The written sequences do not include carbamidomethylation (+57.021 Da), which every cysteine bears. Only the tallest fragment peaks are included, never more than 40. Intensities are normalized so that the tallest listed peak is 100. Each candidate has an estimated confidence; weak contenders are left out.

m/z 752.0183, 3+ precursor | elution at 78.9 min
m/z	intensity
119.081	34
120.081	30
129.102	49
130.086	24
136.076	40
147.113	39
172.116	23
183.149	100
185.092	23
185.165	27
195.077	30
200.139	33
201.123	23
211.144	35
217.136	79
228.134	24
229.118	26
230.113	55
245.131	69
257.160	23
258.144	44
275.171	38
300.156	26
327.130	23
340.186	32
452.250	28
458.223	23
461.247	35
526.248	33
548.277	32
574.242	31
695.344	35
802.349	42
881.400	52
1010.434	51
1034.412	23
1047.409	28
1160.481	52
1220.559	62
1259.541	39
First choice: TQEGSAIDMTPIEADFSWQK (90%)
PTMs: none | Explained intensity: 39% | Neutral mass: 2253.033 Da
Marked peaks:
119.081	34	unknown
120.081	30	F immonium
129.102	49	y1-H2O+
130.086	24	y1-NH3+
136.076	40	unknown
147.113	39	y1+
172.116	23	unknown
183.149	100	unknown
185.092	23	unknown
185.165	27	unknown
195.077	30	unknown
200.139	33	unknown
201.123	23	unknown
211.144	35	unknown
217.136	79	unknown
228.134	24	unknown
229.118	26	unknown
230.113	55	b2+
245.131	69	unknown
257.160	23	y2-H2O+
258.144	44	y2-NH3+
275.171	38	y2+
300.156	26	unknown
327.130	23	unknown
340.186	32	internal PIE
452.250	28	unknown
458.223	23	unknown
461.247	35	y3+
526.248	33	internal PIEAD
548.277	32	y4+
574.242	31	b6+
695.344	35	y5+
802.349	42	b8+
881.400	52	y7+
1010.434	51	unknown
1034.412	23	unknown
1047.409	28	unknown
1160.481	52	unknown
1220.559	62	unknown
1259.541	39	unknown

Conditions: Taxonomy: Homo sapiens. Recorded for this sample: clinical group: histologically normal; time: adult; material: CD8+ T cells; extract: basic reversed-phase peptide fractionation; method: basic reversed-phase fractionation, LTQ Orbitrap Elite; fraction: 11. The sample was digested using trypsin. Fragmented by HCD.